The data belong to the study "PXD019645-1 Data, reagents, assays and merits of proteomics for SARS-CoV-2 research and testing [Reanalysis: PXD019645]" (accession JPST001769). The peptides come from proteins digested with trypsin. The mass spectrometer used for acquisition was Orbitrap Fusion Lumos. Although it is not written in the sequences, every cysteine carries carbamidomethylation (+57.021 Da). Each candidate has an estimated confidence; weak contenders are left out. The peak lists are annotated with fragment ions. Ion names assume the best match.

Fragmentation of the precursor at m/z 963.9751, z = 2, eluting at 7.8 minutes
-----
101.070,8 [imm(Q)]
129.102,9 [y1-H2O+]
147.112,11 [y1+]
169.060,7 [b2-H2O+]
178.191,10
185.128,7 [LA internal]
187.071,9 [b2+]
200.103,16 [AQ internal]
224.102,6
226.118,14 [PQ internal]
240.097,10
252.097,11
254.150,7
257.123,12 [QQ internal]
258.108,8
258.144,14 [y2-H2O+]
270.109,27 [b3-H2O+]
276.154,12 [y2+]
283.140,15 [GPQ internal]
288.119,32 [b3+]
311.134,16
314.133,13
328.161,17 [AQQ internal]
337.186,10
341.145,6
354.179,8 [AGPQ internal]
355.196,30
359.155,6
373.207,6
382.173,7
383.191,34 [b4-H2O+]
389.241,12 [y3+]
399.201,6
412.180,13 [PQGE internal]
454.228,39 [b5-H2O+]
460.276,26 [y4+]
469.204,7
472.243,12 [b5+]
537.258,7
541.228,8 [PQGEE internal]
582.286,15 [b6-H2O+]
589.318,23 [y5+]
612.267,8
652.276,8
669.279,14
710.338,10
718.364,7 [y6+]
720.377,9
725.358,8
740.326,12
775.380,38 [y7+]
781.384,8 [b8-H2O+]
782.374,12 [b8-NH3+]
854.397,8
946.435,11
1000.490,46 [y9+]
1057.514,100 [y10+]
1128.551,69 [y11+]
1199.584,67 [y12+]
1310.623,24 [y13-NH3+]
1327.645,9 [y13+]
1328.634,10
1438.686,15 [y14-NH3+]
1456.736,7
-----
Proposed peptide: EGTLAQQAAGPQGEEALEK
ID confidence: secure, 99%
Theoretical neutral mass: 1925.9330 Da; Bond coverage: 15 of 18; Order not fixed by the main ion series: E1-G2, L4-A5, P11-Q12